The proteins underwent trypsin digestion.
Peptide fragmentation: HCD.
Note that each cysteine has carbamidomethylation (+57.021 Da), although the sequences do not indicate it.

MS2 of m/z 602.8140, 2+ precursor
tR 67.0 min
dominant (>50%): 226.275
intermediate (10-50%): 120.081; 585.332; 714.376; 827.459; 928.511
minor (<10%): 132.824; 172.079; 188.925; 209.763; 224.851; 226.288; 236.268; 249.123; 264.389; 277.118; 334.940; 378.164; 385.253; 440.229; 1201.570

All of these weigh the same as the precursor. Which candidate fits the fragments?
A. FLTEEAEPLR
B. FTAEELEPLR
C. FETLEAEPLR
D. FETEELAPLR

Final answer: C, FETLEAEPLR.

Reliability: very high, 99%
Labelled peaks: 120.081 (imm. F), 249.123 (a2), 277.118 (b2), 378.164 (b3), 385.253 (y3), 585.332 (y5), 714.376 (y6), 827.459 (y7), 928.511 (y8)